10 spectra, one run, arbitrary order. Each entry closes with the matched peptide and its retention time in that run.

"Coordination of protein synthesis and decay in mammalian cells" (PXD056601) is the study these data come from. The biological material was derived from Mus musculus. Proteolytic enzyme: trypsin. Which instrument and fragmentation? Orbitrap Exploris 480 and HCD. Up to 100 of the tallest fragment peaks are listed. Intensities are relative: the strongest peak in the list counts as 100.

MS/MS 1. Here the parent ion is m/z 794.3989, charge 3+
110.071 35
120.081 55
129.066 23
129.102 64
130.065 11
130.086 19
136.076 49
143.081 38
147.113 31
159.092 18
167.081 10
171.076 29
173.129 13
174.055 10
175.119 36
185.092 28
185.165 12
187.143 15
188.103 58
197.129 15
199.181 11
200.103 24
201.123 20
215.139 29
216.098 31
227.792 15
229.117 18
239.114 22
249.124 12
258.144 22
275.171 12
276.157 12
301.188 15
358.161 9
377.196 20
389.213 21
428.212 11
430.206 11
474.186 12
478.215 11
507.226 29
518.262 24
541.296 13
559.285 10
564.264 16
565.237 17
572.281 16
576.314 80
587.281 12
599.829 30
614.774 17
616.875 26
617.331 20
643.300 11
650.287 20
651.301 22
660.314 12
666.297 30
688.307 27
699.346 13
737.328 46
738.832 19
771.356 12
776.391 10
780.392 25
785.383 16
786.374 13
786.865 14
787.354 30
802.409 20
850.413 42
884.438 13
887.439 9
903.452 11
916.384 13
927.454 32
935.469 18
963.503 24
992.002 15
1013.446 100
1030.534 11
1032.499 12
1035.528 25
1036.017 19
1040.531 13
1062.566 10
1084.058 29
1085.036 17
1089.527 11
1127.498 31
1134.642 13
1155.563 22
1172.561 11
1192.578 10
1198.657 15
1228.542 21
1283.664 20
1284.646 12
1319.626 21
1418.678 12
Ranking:
- KVDLC(+57.02)SVTEGTEVILATSSDEK | high
What each peak is:
147.113	y(1) +K
276.157	y(2) +E
478.215	y(4) +SD
565.237	y(5) +S
666.297	y(6) +T
737.328	y(7) +A
850.413	y(8) +L
963.503	y(9) +I
1062.566	y(10) +V
802.409	b(7)
903.452	b(8) +T
1032.499	b(9) +E
1089.527	b(10) +G
1319.626	b(12) +TE
660.314	b(12)²⁺
1418.678	b(13) +V
129.102	y(1)-H2O
130.086	y(1)-NH3
258.144	y(2)-H2O
785.383	b(7)-NH3
1172.561	b(11)-H2O
587.281	b(11)-NH3²⁺
651.301	b(12)-H2O²⁺
RT: 111.0 min

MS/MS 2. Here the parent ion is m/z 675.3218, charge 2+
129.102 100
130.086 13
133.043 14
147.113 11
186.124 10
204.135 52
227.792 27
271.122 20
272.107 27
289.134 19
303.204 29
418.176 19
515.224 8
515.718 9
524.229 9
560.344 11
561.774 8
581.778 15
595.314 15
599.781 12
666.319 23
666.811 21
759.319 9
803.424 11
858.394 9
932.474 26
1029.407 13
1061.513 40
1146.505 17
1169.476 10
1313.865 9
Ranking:
- C(+57.02)KEEENKEVGK | high
What each peak is:
147.113	y(1) +K
204.135	y(2) +G
303.204	y(3) +V
560.344	y(5) +KE
803.424	y(7) +EN
932.474	y(8) +E
1061.513	y(9) +E
595.314	y(10)²⁺ +K
289.134	b(2) +C(+57.02)K
418.176	b(3) +E
524.229	b(8)²⁺
1146.505	b(9) +V
129.102	y(1)-H2O
130.086	y(1)-NH3
186.124	y(2)-H2O
271.122	b(2)-H2O
272.107	b(2)-NH3
515.224	b(8)-H2O²⁺
515.718	b(8)-NH3²⁺
133.043	a(1)
666.319	prec-H2O²⁺
666.811	prec-NH3²⁺
RT: 26.8 min

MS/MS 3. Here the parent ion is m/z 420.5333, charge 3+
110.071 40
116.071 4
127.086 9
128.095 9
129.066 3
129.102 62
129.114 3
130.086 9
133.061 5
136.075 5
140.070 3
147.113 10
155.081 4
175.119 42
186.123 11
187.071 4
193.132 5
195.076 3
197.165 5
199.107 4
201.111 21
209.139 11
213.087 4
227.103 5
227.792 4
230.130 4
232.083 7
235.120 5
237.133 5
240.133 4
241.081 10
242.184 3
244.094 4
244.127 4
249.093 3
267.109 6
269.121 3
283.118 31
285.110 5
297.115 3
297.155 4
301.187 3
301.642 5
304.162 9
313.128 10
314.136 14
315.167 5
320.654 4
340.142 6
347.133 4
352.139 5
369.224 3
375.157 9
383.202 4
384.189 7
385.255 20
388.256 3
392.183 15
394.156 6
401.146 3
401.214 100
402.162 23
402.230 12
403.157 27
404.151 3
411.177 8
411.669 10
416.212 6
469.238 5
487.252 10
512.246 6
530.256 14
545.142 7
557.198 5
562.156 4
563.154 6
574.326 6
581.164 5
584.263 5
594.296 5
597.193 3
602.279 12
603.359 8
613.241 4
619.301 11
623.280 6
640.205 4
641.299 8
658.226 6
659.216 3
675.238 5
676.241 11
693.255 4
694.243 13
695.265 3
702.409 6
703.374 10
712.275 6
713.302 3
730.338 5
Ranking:
- GKETADQEPER | high
What each peak is:
175.119	y(1) +R
304.162	y(2) +E
401.214	y(3) +P
201.111	y(3)²⁺
530.256	y(4) +E
186.123	b(2) +GK
315.167	b(3) +E
416.212	b(4) +T
487.252	b(5) +A
244.127	b(5)²⁺
602.279	b(6) +D
301.642	b(6)²⁺
730.338	b(7) +Q
383.202	y(3)-H2O
384.189	y(3)-NH3
512.246	y(4)-H2O
320.654	y(5)-H2O²⁺
297.155	b(3)-H2O
469.238	b(5)-H2O
235.120	b(5)-H2O²⁺
584.263	b(6)-H2O
713.302	b(7)-NH3
129.114	imm R
RT: 30.1 min

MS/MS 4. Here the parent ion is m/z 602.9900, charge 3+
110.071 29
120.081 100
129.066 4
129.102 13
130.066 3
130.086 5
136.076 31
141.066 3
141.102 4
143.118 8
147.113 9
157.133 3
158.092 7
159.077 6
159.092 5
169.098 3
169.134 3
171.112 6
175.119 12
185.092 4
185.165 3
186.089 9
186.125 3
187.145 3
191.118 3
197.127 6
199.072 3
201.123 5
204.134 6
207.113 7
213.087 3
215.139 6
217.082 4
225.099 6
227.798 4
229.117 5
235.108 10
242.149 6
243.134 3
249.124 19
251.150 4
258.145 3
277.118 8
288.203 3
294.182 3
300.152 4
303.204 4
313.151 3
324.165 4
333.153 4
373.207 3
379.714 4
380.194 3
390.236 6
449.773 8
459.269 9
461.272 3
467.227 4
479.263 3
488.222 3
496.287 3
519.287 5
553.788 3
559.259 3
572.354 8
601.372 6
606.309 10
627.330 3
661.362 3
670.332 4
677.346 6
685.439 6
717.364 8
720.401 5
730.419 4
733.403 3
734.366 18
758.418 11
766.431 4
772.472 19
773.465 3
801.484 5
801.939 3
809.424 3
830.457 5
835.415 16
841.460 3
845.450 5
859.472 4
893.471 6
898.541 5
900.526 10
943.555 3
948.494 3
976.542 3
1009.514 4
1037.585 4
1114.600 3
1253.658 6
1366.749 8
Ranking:
- GLIQQFTAITGASESVGK | high
What each peak is:
147.113	y(1) +K
204.134	y(2) +G
303.204	y(3) +V
390.236	y(4) +S
606.309	y(6) +SE
677.346	y(7) +A
734.366	y(8) +G
835.415	y(9) +T
948.494	y(10) +I
171.112	b(2) +GL
859.472	b(8)
129.102	y(1)-H2O
130.086	y(1)-NH3
186.125	y(2)-H2O
373.207	y(4)-NH3
841.460	b(8)-H2O
143.118	a(2)
120.081	imm F
Probable second peptide in the scan: FENAFLSHVISQHQSLLGNIR/4 at m/z 603.32, with y(1) 175.119, b(2) 277.118, y(2) 288.203, y(4) 459.269, y(5) 572.354, y(6) 685.439, y(7) 772.472, y(8) 900.526, y(9) 1037.585
RT: 119.1 min

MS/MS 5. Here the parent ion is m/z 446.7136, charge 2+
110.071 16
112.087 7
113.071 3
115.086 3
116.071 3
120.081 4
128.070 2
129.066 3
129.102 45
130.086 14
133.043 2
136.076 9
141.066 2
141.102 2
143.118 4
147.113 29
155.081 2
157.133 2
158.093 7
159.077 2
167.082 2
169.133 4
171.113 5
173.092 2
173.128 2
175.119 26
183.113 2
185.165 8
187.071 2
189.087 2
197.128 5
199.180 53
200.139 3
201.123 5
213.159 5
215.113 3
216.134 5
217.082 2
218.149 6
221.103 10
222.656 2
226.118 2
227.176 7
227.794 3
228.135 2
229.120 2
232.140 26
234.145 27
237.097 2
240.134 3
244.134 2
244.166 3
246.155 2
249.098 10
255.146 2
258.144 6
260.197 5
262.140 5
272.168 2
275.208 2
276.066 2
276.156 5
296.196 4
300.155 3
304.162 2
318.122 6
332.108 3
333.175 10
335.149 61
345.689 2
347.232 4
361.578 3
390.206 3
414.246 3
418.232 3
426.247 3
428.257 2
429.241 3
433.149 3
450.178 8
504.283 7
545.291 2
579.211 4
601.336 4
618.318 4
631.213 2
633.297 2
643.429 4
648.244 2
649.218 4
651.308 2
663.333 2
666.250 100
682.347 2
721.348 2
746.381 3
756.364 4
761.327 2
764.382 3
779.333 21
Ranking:
- IISEDC(+57.02)R | high
What each peak is:
175.119	y(1) +R
335.149	y(2) +C(+57.02)
450.178	y(3) +D
579.211	y(4) +E
666.250	y(5) +S
779.333	y(6) +I
227.176	b(2) +II
158.093	y(1)-NH3
318.122	y(2)-NH3
433.149	y(3)-NH3
648.244	y(5)-H2O
649.218	y(5)-NH3
761.327	y(6)-H2O
296.196	b(3)-H2O
199.180	a(2)
173.128	internal IS-CO
183.113	internal IS-H2O
189.087	internal SE-CO
201.123	internal IS
217.082	internal SE
276.066	internal DC(+57.02)
332.108	internal SED
112.087	imm R-NH3
133.043	imm C(cam)
RT: 41.0 min

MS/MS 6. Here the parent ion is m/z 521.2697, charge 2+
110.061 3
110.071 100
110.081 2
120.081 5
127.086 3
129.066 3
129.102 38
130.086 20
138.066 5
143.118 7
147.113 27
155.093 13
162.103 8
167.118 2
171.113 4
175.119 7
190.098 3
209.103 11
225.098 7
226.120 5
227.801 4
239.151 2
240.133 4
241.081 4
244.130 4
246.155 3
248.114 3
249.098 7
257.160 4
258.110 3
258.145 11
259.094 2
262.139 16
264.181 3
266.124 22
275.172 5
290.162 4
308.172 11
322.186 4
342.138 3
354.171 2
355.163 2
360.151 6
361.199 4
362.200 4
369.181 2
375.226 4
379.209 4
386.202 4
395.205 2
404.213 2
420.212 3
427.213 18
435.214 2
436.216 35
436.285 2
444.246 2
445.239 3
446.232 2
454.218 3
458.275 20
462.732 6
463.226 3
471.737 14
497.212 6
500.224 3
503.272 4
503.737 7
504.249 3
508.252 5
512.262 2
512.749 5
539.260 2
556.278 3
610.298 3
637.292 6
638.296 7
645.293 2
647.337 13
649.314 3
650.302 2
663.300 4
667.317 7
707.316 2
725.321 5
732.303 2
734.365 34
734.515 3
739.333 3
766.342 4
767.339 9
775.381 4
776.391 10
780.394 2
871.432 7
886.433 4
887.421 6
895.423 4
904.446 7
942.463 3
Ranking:
- VAHSGSQIDK | high
What each peak is:
147.113	y(1) +K
262.139	y(2) +D
375.226	y(3) +I
647.337	y(6) +GSQ
734.365	y(7) +S
871.432	y(8) +H
436.216	y(8)²⁺
942.463	y(9) +A
471.737	y(9)²⁺
171.113	b(2) +VA
308.172	b(3) +H
395.205	b(4) +S
539.260	b(6) +GS
667.317	b(7) +Q
780.394	b(8) +I
895.423	b(9) +D
129.102	y(1)-H2O
130.086	y(1)-NH3
244.130	y(2)-H2O
427.213	y(8)-H2O²⁺
462.732	y(9)-H2O²⁺
463.226	y(9)-NH3²⁺
290.162	b(3)-H2O
649.314	b(7)-H2O
650.302	b(7)-NH3
143.118	a(2)
512.262	prec-H2O²⁺
512.749	prec-NH3²⁺
209.103	internal AH
225.098	internal HS
360.151	internal SGSQ
386.202	internal GSQI
110.071	imm H
Probable second peptide in the scan: HQLEEEQK/2 at m/z 520.75, with b(2) 266.124, y(2) 275.172, b(3) 379.209, y(3) 404.213, b(4) 508.252, b(5) 637.292, b(6) 766.342, y(6) 775.381
RT: 29.7 min

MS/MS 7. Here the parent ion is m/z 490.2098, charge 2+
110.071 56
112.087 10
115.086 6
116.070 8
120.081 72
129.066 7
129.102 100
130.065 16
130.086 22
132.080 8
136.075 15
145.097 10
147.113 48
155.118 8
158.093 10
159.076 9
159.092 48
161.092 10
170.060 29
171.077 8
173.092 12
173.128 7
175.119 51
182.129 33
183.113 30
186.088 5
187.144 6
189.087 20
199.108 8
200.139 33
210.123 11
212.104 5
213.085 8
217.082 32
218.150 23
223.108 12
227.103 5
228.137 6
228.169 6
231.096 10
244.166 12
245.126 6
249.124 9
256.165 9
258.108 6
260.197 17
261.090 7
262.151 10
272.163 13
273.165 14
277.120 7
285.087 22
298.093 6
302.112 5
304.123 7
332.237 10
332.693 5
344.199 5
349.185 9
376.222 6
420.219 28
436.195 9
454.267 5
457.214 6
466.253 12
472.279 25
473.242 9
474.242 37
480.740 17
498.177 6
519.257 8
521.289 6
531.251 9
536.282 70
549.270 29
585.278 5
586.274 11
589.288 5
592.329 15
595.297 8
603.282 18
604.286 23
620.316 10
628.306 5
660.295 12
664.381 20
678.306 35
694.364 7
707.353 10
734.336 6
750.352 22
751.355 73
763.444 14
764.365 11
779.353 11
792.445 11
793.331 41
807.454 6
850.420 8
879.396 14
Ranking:
- WDEEASSR | high
What each peak is:
175.119	y(1) +R
262.151	y(2) +S
349.185	y(3) +S
420.219	y(4) +A
549.270	y(5) +E
678.306	y(6) +E
793.331	y(7) +D
302.112	b(2) +WD
158.093	y(1)-NH3
245.126	y(2)-NH3
531.251	y(5)-H2O
660.295	y(6)-H2O
112.087	imm R-NH3
159.092	imm W
RT: 42.9 min

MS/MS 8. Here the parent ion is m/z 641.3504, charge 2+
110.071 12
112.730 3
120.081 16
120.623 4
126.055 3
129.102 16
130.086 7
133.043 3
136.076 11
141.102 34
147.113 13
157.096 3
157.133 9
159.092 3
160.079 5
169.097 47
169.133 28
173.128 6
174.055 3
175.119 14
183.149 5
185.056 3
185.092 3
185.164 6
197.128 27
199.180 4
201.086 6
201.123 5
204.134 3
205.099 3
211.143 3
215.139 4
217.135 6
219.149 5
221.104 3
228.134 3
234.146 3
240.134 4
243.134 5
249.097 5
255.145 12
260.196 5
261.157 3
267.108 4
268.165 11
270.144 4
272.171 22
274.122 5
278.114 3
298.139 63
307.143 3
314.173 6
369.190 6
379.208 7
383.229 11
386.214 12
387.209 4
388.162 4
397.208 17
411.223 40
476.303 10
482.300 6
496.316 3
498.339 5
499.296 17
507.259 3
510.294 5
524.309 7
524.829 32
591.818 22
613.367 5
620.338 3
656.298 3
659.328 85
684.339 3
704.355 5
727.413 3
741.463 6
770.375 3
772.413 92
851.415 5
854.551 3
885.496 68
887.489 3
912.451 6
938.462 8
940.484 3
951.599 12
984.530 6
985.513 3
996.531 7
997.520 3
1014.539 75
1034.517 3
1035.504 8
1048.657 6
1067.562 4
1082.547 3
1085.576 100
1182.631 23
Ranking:
- VPAELIC(+57.02)LNPR | high
What each peak is:
175.119	y(1) +R
272.171	y(2) +P
386.214	y(3) +N
499.296	y(4) +L
659.328	y(5) +C(+57.02)
772.413	y(6) +I
885.496	y(7) +L
1014.539	y(8) +E
1085.576	y(9) +A
1182.631	y(10) +P
591.818	y(10)²⁺
197.128	b(2) +VP
268.165	b(3) +A
397.208	b(4) +E
510.294	b(5) +L
255.145	y(2)-NH3
369.190	y(3)-NH3
996.531	y(8)-H2O
997.520	y(8)-NH3
1067.562	y(9)-H2O
169.133	a(2)
482.300	a(5)
141.102	internal PA-CO
169.097	internal PA
201.086	internal AE
215.139	internal EL-CO
228.134	internal LN
243.134	internal EL
274.122	internal IC(+57.02)
298.139	internal PAE
314.173	internal AEL
388.162	internal C(+57.02)LN
411.223	internal PAEL
524.309	internal PAELI
684.339	internal PAELIC(+57.02)
133.043	imm C(cam)
RT: 96.8 min

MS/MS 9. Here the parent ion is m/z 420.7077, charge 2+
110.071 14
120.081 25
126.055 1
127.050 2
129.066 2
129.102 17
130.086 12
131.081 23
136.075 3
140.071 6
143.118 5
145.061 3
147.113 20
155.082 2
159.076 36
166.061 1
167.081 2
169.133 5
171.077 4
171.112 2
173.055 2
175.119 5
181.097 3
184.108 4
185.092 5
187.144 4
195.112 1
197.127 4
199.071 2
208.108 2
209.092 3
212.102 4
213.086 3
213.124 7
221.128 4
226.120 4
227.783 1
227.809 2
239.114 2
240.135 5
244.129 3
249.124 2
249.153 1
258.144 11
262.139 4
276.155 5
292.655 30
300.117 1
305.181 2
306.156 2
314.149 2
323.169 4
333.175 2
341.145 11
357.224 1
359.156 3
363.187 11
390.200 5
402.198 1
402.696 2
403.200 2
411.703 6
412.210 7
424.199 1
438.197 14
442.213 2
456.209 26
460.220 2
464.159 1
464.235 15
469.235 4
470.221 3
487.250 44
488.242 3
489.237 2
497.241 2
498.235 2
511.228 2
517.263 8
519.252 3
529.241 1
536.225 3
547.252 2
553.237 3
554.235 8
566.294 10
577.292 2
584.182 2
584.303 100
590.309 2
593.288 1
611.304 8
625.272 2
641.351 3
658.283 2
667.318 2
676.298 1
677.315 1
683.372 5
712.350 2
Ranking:
- QTFTSEK | high
What each peak is:
147.113	y(1) +K
276.155	y(2) +E
363.187	y(3) +S
464.235	y(4) +T
611.304	y(5) +F
306.156	y(5)²⁺
712.350	y(6) +T
129.102	y(1)-H2O
130.086	y(1)-NH3
258.144	y(2)-H2O
593.288	y(5)-H2O
212.102	b(2)-H2O
213.086	b(2)-NH3
460.220	b(4)-H2O
547.252	b(5)-H2O
676.298	b(6)-H2O
411.703	prec-H2O²⁺
120.081	imm F
RT: 36.4 min

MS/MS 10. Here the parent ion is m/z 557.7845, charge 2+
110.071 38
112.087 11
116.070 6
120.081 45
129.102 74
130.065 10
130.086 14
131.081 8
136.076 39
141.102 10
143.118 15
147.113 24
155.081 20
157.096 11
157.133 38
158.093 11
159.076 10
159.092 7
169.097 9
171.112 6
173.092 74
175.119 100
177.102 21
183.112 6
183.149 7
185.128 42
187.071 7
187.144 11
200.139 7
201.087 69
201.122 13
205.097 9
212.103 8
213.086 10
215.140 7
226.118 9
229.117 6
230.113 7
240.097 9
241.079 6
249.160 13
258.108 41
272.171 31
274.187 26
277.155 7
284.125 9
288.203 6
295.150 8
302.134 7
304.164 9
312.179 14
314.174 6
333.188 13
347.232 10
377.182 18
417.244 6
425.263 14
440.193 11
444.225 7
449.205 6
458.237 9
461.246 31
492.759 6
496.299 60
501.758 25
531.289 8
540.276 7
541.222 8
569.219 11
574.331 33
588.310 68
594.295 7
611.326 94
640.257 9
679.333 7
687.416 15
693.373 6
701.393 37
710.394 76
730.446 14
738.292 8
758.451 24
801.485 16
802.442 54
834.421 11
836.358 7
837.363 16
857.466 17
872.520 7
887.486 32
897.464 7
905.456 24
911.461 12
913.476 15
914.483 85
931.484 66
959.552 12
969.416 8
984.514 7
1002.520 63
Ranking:
- AEGFVDALHR | high
What each peak is:
175.119	y(1) +R
312.179	y(2) +H
425.263	y(3) +L
496.299	y(4) +A
611.326	y(5) +D
710.394	y(6) +V
857.466	y(7) +F
914.483	y(8) +G
201.087	b(2) +AE
258.108	b(3) +G
158.093	y(1)-NH3
295.150	y(2)-NH3
594.295	y(5)-NH3
693.373	y(6)-NH3
897.464	y(8)-NH3
240.097	b(3)-H2O
173.092	a(2)
230.113	a(3)
304.164	internal GFV
110.071	imm H
112.087	imm R-NH3
120.081	imm F
Probable second peptide in the scan: GVSAAGQVVSLK/2 at m/z 558.33, with y(1) 147.113, b(2) 157.096, y(7) 730.446, y(8) 801.485, y(9) 872.520, y(10) 959.552
RT: 72.2 min